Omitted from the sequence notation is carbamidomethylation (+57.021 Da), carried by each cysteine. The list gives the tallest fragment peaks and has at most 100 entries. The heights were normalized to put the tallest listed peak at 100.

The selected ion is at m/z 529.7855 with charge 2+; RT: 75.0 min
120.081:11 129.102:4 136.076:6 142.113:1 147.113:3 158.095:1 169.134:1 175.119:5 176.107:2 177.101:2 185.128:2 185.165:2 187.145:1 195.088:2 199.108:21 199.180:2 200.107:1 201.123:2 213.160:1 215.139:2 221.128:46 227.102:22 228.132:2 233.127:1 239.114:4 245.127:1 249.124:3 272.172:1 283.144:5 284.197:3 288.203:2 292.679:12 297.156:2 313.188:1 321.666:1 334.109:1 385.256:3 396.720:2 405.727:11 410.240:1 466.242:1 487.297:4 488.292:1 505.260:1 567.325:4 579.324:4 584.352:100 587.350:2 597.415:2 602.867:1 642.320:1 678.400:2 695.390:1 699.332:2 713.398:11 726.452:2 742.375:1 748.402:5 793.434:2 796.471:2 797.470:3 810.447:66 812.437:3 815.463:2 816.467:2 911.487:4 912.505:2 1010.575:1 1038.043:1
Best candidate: TFPEPAQLR (firm)
PTMs: none
Mass error: +0.8 ppm
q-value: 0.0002
Protein: Zinc finger protein 579 (ZNF579, Q8NAF0)
Species: Homo sapiens
Peak annotations: 175.12 = y1; 288.20 = y2; 487.30 = y4; 584.35 = y5; 292.68 = y5²⁺; 713.40 = y6; 810.45 = y7; 405.73 = y7²⁺; 249.12 = b2; 158.10 = y1-NH3; 567.33 = y5-NH3; 695.39 = y6-H2O; 396.72 = y7-H2O²⁺; 221.13 = a2; 199.11 = internal PE-CO; 227.10 = internal PE; 245.13 = internal FP; 297.16 = internal PAQ; 313.19 = internal AQL; 410.24 = internal PAQL; 120.08 = F immonium

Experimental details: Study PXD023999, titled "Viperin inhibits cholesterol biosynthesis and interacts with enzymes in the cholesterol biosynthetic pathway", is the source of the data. The sample was taken from Homo sapiens. The sample: strain: HEK293T; material: cells; genotype: 3x-FLAG empty vector; treatment: anti-FLAG pull-down; extract: anti-FLAG immunoprecipitation. The protease here was trypsin. Recorded with HCD fragmentation (instrument: Orbitrap Fusion).